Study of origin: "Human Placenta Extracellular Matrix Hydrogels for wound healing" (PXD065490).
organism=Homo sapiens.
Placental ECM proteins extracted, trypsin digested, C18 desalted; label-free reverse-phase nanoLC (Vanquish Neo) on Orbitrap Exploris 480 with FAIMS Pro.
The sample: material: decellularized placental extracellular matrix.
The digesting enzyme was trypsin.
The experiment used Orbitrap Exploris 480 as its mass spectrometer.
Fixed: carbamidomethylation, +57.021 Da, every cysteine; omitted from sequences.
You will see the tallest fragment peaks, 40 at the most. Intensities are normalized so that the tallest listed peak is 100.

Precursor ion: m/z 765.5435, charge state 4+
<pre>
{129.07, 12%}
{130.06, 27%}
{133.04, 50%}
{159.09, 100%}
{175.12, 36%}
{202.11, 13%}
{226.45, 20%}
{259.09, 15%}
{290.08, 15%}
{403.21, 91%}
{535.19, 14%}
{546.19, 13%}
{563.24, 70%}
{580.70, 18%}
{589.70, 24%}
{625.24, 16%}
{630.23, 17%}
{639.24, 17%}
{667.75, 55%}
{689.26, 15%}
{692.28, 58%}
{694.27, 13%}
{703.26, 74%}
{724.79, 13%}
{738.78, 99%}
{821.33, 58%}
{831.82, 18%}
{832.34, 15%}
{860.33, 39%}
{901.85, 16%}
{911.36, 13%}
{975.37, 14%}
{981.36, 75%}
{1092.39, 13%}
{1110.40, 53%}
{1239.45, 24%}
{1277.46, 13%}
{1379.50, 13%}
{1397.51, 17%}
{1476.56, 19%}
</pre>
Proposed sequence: HRMDACCCSVGAAWGTEECEECPMR
Conf.: 99%
Other contenders: none found
Modified residues: only the fixed ones; Error: +2.4 ppm; Intensity explained: 89%; Bond coverage: 16 of 24; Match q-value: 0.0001; Protein match: Fibrillin-1 (FBN1, P35555); Position in protein: 975-999; Protein's organism: Homo sapiens; Stretches of unproven order: H1-C8, P23-M24
Peak identities: 175.12 y1, 403.21 y3, 202.11 y3^2, 563.24 y4, 692.28 y5, 821.33 y6, 981.36 y7, 1110.40 y8, 1239.45 y9, 1397.51 y11, 546.19 b8^2, 589.70 b9^2, 1277.46 b10, 639.24 b10^2, 667.75 b11^2, 703.26 b12^2, 1476.56 b13, 738.78 b13^2, 831.82 b14^2, 860.33 b15^2, 975.37 b17^2, 1092.39 y8-H2O, 1379.50 y11-H2O, 580.70 b9-H2O^2, 630.23 b10-H2O^2, 901.85 b16-H2O^2, 129.07 internal-GA, 259.09 internal-EE, 290.08 internal-EC, 133.04 immonium C(cam), 159.09 immonium W